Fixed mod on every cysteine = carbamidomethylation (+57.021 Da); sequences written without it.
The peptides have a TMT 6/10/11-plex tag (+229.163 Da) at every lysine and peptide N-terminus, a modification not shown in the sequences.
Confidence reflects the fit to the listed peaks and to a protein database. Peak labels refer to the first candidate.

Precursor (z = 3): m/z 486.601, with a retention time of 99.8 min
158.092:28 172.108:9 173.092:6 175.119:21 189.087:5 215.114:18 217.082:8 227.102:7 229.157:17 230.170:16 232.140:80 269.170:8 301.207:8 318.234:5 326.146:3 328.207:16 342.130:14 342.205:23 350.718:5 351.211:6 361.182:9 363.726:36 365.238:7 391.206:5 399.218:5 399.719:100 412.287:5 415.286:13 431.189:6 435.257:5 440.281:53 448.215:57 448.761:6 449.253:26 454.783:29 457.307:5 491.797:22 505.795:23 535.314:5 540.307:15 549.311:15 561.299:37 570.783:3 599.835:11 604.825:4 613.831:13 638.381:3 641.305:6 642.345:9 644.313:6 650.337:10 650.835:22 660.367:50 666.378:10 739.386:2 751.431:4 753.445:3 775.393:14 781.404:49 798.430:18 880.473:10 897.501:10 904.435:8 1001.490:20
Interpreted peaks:
175.119 y(1)
232.140 y(2)
361.182 y(3)
448.215 y(4)
561.299 y(5)
660.367 y(6)
775.393 y(7)
904.435 y(8)
1001.490 y(9)
301.207 b(1)
457.307 b(2)
229.157 b(2) 2+
342.205 b(4) 2+
798.430 b(5)
399.719 b(5) 2+
897.501 b(6)
449.253 b(6) 2+
505.795 b(7) 2+
549.311 b(8) 2+
613.831 b(9) 2+
642.345 b(10) 2+
158.092 y(1)-NH3
215.114 y(2)-NH3
431.189 y(4)-NH3
570.783 y(10)-NH3 2+
440.281 b(2)-NH3
269.170 b(3)-NH3 2+
666.378 b(4)-NH3
781.404 b(5)-NH3
391.206 b(5)-NH3 2+
880.473 b(6)-NH3
540.307 b(8)-H2O 2+
604.825 b(9)-H2O 2+
189.087 internal SE-CO
217.082 internal SE
227.102 internal PE
342.130 internal PED
230.170 intact tag
Rank 1: ARPEDVISEGR - near certain
Modifications: only the fixed ones
Bond coverage: 10 of 10
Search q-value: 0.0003
From protein: 3-mercaptopyruvate sulfurtransferase (MPST, P25325)
Residues: 283-293
Protein's organism: Homo sapiens
Measured neutral mass: 1456.781 Da
Residues whose order the peaks leave open: none

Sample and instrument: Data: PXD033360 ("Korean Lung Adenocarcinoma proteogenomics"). Organism(s): Homo sapiens. Sample details: material: lung tissue; clinical group: never-smoker lung adenocarcinoma without EGFR or ALK alteration; extract: tryptic peptides, high-pH reversed-phase fraction, global proteome; fraction: 18. Digestion: trypsin. Spectra were acquired by HCD fragmentation; the instrument was Q Exactive.